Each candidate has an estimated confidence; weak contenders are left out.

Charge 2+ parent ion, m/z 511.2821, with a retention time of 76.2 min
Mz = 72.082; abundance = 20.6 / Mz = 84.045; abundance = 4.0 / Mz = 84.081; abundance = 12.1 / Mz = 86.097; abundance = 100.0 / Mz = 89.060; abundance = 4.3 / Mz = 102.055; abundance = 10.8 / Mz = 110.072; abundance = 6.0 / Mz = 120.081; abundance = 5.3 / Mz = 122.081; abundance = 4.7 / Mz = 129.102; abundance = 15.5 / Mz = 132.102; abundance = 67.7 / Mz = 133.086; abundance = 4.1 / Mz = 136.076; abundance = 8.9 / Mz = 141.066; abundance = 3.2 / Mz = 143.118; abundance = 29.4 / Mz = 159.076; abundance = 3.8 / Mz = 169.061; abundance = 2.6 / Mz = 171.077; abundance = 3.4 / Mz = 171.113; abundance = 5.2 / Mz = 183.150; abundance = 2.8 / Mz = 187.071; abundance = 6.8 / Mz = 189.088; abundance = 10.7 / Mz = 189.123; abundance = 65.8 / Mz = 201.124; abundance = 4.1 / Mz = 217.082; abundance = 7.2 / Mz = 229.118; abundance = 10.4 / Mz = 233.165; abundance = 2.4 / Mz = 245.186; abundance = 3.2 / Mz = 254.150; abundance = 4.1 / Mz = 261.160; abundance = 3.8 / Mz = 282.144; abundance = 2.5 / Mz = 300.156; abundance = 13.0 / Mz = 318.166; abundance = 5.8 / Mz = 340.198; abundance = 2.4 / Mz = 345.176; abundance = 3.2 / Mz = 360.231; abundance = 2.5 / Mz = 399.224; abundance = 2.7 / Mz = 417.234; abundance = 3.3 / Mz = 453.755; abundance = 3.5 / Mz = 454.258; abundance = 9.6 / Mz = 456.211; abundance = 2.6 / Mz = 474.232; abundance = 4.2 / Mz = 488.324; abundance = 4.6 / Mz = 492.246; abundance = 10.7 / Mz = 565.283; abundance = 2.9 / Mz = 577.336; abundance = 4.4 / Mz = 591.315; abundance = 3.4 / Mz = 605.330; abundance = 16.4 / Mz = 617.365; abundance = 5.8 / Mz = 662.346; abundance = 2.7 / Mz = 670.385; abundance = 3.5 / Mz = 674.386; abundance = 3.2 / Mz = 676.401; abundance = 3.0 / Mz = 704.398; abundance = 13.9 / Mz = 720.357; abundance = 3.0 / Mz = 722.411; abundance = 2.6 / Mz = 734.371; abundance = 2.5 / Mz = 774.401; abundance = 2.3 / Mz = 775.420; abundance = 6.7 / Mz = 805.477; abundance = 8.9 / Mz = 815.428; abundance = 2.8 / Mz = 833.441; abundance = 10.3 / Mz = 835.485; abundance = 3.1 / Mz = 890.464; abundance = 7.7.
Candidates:
1. SEKFIVEGL, 99%
Mods: none | Chemical formula: C47H76N10O15 | Backbone bonds with an ion: 7 of 8 | Source protein: STE20-related kinase adapter protein alpha (STRADA, Q7RTN6) | Organism: Homo sapiens | Neutral mass: 1020.550 Da | Order not fixed by the main ion series: S1-E2
Explained peaks:
86.097,imm(L/I)
132.102,y1
189.123,y2
72.082,imm(V)
605.330,b5
704.398,b6
300.156,y3-H2O
84.081,imm(K-NH3)
102.055,imm(E)
189.088,a2
492.246,b4
229.118,VE internal
833.441,b7
805.477,y7
890.464,b8
217.082,b2
187.071,EG internal
318.166,y3
120.081,imm(F)
171.113,y2-H2O
488.324,KFIV internal
577.336,a5
474.232,b4-H2O
201.124,VE-CO internal
84.045,imm(E-H2O)
261.160,FI internal
159.076,EG-CO internal
417.234,y4
345.176,b3
676.401,a6
815.428,b7-H2O
399.224,y4-H2O
169.061,EG-H2O internal
360.231,FIV internal
233.165,FI-CO internal

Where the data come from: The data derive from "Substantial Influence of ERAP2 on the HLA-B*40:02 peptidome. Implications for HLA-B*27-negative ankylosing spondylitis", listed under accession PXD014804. Derived from Homo sapiens. Recorded for this sample: strain: HMy2.C1R transfected with HLA-B*40:02; material: B lymphoblastoid cells; extract: HLA class I-bound peptides (W6/32 immunoaffinity, acid elution). The peptides were measured without protease digestion. Mass spectrometer Q Exactive, fragmentation HCD.